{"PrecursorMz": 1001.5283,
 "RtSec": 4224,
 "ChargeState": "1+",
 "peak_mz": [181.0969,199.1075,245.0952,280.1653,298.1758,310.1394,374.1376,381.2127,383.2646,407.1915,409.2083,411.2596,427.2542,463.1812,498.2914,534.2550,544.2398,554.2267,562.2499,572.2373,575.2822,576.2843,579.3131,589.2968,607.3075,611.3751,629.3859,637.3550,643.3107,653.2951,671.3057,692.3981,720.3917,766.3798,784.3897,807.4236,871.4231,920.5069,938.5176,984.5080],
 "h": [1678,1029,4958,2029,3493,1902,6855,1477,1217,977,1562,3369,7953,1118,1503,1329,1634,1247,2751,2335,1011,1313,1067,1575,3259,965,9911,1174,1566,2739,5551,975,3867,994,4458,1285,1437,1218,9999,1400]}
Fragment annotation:
b(3)	310.1394
b(4)	407.1915
y(4)	427.2542
y(5)	498.2914
b(6)	575.2822
y(7)	692.3981
y(8)	807.4236
prec-NH3	984.5080
Peptide candidates:
* PPDPPAPPTL (moderate)
* PPDPPAPPTI (very low)
Leucine and isoleucine cannot be told apart here.
Observed mass: 1000.521 Da

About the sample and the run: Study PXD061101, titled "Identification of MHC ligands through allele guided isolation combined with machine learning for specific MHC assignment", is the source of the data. Origin (species): Homo sapiens. Sample details: strain: LP-1; material: cell line MHC class I immunopeptides; extract: 50% acetonitrile C18 elution. A protease was not used on the sample before the peptides were measured. Fragmentation: HCD; instrument: Q Exactive.